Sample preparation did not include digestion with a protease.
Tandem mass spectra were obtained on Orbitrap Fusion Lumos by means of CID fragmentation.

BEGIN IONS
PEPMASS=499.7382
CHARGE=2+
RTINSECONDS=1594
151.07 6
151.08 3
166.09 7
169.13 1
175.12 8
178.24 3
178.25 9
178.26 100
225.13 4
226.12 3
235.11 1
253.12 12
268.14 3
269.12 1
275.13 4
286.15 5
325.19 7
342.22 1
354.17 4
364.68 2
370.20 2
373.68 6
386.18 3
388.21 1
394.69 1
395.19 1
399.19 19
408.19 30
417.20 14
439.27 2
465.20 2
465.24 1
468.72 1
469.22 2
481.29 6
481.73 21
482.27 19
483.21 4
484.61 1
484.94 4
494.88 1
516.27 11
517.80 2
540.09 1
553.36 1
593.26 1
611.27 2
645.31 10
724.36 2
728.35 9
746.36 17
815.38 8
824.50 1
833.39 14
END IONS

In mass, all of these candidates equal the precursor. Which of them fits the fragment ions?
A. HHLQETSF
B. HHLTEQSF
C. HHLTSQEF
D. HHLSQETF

The answer is HHLQETSF, option A. Compare the matched b and y ions: 14 for A, 10 for B, 7 for C and 7 for D.

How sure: near certain, 99%
Peak identities: {"y1+": 166.09, "y2-H2O+": 235.11, "y2+": 253.12, "b2+": 275.13, "y3+": 354.17, "b6-H2O++": 364.68, "b3-H2O+": 370.20, "b6++": 373.68, "b3+": 388.21, "b7-H2O++": 408.19, "b7++": 417.20, "y4-H2O+": 465.20, "y4+": 483.21, "b4+": 516.27, "y5-H2O+": 593.26, "y5+": 611.27, "b5+": 645.31, "y6+": 724.36, "b6-H2O+": 728.35, "b6+": 746.36, "b7-H2O+": 815.38, "b7+": 833.39}